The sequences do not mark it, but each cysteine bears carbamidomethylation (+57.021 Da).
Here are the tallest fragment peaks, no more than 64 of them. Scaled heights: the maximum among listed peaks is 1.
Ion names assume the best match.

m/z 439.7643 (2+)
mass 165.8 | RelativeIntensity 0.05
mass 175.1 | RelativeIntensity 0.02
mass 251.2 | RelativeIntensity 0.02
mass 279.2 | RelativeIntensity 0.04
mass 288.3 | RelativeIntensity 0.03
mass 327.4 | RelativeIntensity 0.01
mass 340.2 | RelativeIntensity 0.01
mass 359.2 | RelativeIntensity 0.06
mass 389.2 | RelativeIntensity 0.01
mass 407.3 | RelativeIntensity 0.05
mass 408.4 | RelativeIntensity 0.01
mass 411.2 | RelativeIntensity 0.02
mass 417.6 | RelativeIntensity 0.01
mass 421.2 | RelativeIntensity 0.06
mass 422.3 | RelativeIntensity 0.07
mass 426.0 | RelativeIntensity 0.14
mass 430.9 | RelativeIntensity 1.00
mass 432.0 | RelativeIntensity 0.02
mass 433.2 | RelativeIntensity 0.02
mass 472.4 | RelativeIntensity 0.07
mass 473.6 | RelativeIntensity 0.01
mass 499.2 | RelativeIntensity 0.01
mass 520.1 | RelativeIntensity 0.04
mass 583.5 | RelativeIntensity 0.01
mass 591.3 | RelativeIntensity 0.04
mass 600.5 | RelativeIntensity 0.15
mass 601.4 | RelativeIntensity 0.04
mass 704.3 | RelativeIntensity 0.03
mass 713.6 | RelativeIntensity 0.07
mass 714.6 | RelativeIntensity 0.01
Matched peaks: 175.1 y1 | 288.3 y2 | 359.2 y3 | 520.1 b4 | 591.3 b5 | 704.3 b6 | 430.9 p-H2O^2
Call: YIRSALR
Conf.: tentative
Precursor neutral mass: 877.514 Da

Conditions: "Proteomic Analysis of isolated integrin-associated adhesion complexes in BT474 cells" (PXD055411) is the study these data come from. Sample origin: Homo sapiens. Recorded for this sample: strain: BT474; material: isolated integrin-associated adhesion complexes. MS used: LTQ FT. Fragments were measured at unit resolution, so match them within 0.5 m/z.